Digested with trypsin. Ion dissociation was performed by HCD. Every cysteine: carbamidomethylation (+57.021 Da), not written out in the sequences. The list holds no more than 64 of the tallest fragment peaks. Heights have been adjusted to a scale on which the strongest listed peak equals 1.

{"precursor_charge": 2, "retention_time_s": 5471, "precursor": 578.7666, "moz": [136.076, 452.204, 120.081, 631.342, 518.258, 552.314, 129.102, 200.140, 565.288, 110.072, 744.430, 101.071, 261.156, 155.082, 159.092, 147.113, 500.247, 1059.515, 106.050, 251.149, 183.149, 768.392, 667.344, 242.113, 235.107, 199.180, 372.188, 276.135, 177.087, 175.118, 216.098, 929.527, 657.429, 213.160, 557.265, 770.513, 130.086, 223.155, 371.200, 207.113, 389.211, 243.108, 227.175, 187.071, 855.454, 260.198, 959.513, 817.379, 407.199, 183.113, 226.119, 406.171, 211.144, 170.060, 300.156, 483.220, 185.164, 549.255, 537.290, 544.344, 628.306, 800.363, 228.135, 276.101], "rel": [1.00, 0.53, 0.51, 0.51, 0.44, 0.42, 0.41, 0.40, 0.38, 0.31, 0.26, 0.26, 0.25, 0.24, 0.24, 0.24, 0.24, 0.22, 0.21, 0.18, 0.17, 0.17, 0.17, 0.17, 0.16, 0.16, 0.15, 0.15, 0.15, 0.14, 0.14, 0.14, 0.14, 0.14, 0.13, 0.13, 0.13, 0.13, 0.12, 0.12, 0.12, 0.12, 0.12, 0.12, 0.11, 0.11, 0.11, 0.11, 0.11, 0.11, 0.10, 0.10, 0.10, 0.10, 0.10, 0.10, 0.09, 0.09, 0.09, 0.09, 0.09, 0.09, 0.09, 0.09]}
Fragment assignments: 106.050 y1 +S; 177.087 y2 +A; 187.071 b2 +EG; 300.156 b3 +I; 817.379 b8; 557.265 b5-H2O; 628.306 b6-H2O; 800.363 b8-NH3; 101.071 Q immonium; 120.081 F immonium; 136.076 Y immonium
Candidate sequences:
#1 EGIFQAGNYAS (leaning, 70%)